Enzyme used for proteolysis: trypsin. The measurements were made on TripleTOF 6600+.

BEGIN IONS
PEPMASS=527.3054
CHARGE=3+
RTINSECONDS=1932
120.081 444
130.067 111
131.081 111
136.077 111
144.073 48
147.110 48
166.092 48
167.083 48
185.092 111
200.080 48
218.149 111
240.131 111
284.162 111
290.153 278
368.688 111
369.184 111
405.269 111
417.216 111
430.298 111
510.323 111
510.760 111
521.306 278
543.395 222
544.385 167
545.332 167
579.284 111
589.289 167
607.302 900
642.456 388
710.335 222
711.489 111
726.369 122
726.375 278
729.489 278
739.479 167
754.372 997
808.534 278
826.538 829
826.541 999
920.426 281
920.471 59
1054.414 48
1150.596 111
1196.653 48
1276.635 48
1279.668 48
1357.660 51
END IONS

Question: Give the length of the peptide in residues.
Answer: Peptide length = 13 residues.

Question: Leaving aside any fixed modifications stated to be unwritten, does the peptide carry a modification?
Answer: No, nothing to report.

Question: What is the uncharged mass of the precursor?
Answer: Result 1578.894 Da; calc: (m/z − 1.00728) × 3.

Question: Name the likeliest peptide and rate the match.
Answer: {"YRWTFPSVLLVAK": "firm"}

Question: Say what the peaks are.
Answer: 120.081 imm(F) | 136.077 imm(Y) | 147.110 y1 | 167.083 internal-PS-18 | 185.092 internal-PS | 218.149 y2 | 284.162 internal-PSV | 368.688 b5-18^2 | 417.216 b6-18^2 | 430.298 y4 | 510.760 b8-17^2 | 521.306 p-18^3 | 543.395 y5 | 589.289 b4-18 | 607.302 b4 | 642.456 y6 | 711.489 y7-18 | 726.375 a5 | 729.489 y7 | 754.372 b5 | 808.534 y8-18 | 826.541 y8 | 920.426 b7-18 | 1150.596 b9

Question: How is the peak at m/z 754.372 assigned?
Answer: Identity of m/z 754.372: b5 - the first 5 residues (YRWTF), charge 1+.